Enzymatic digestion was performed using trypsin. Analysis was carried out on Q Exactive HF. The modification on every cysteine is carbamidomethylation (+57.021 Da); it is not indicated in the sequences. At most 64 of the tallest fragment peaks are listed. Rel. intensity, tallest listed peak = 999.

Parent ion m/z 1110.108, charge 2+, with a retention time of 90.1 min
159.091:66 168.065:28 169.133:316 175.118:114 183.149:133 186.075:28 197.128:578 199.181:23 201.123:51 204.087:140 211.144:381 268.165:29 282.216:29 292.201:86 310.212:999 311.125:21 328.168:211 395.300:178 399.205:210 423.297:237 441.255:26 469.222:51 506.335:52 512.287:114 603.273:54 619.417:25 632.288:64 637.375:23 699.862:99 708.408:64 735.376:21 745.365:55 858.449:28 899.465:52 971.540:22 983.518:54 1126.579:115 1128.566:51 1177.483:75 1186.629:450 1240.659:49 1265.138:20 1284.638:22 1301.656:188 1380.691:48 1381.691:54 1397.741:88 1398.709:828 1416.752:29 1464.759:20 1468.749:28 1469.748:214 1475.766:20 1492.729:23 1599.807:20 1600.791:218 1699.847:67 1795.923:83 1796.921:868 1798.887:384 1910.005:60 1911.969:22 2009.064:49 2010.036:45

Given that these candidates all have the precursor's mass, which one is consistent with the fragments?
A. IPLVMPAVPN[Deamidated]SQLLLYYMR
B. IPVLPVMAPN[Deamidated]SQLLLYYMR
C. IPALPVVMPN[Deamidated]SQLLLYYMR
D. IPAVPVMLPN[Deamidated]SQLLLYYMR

Select B (IPVLPVMAPN[Deamidated]SQLLLYYMR). Match counts for b and y ions: 14 for A, 21 for B, 12 for C and 13 for D.

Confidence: near certain
Annotated peaks: [(175.12, "y1+"), (469.22, "y3+"), (632.29, "y4+"), (745.37, "y5+"), (858.45, "y6+"), (971.54, "y7+"), (1186.63, "y9+"), (1301.66, "y10+"), (1398.71, "y11+"), (699.86, "y11++"), (1469.75, "y12+"), (735.38, "y12++"), (1600.79, "y13+"), (1699.85, "y14+"), (1796.92, "y15+"), (1910.01, "y16+"), (2009.06, "y17+"), (211.14, "b2+"), (310.21, "b3+"), (423.30, "b4+"), (619.42, "b6+"), (1284.64, "y10-NH3+"), (1380.69, "y11-H2O+"), (1381.69, "y11-NH3+"), (292.20, "b3-H2O+"), (183.15, "a2+"), (282.22, "a3+"), (395.30, "a4+"), (169.13, "internal PV-CO"), (197.13, "internal PV"), (328.17, "internal PVM"), (399.21, "internal PVMA"), (441.26, "internal LPVM"), (506.34, "internal PVLPV"), (637.38, "internal PVLPVM")]